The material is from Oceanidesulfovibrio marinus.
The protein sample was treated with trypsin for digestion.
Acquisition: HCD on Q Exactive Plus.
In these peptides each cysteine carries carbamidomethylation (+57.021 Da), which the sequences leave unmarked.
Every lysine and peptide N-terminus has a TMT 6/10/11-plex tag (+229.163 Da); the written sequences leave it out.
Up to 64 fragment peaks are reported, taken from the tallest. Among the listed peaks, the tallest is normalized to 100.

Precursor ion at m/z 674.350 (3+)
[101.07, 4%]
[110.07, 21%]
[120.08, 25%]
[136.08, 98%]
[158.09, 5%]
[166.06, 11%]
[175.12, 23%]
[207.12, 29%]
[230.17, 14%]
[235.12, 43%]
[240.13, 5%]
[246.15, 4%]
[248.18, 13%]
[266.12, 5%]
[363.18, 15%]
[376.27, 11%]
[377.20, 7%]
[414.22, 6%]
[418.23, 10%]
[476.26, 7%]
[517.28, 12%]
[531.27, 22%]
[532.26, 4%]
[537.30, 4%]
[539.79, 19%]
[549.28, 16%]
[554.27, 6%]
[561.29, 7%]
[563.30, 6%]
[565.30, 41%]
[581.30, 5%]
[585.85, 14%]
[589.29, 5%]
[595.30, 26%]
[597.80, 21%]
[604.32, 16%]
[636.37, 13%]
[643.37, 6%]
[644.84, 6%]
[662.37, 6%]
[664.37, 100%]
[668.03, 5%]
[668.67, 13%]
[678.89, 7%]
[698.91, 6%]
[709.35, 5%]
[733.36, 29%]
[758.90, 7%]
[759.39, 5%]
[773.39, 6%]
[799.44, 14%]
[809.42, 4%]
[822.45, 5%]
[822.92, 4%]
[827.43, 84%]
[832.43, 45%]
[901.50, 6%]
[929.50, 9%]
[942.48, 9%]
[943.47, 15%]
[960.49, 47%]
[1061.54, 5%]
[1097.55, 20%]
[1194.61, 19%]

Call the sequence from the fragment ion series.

Precursor: m/z 674.350; charge: 3+; neutral mass: 2020.028 Da.

For the y series, read from the C-terminus and start from water plus a proton (19.018):
y1 175.12: +156.10 = R
y2 246.15: +71.03 = A
y3 377.20: +131.05 = M
y4 476.26: +99.06 = V
y5 604.32: +128.06 = Q
y6 733.36: +129.04 = E
y7 832.43: +99.07 = V
y8 960.49: +128.06 = Q
y9 1097.55: +137.06 = H
y10 1194.61: +97.06 = P
From the last y ion to the whole peptide (MH+): 826.43 = an open gap

The b ladder begins at 1.007 (a proton) and is read from the N-terminus:
b2 418.23: +417.22 = maybe G + M, or S + T, after taking off the terminal +229.16; order not shown
b3 565.30: +147.07 = F
b4 664.37: +99.07 = V
b5 827.43: +163.06 = Y
b7 1061.54: +234.11 = maybe A + Y, or F + S, or H + P; order not shown

That gives [417.22]FVYPHQVEQVMAR; these steps do not settle the rest.

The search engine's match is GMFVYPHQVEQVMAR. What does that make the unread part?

[+229.1629]-GM weighs 417.225, for the gap of 417.22.
The whole peptide comes to 2020.023 Da, against 2020.028 measured.

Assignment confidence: 99%
Fragment ions:
175.12: y1 +R
246.15: y2 +A
377.20: y3 +M
476.26: y4 +V
604.32: y5 +Q
733.36: y6 +E
832.43: y7 +V
960.49: y8 +Q
1097.55: y9 +H
549.28: y9++
1194.61: y10 +P
597.80: y10++
418.23: b2 +GM
565.30: b3 +F
664.37: b4 +V
827.43: b5 +Y
1061.54: b7 +PH
531.27: b7++
595.30: b8++ +Q
644.84: b9++ +V
709.35: b10++ +E
773.39: b11++ +Q
822.92: b12++ +V
158.09: y1-NH3
942.48: y8-H2O
943.47: y8-NH3
589.29: y10-NH3++
809.42: b5-H2O
537.30: a3
636.37: a4
799.44: a5
668.67: precursor-NH3+++
207.12: int(PH-CO)
235.12: int(PH)
266.12: int(HQ)
363.18: int(PHQ)
101.07: Q immonium
110.07: H immonium
120.08: F immonium
136.08: Y immonium
230.17: whole tag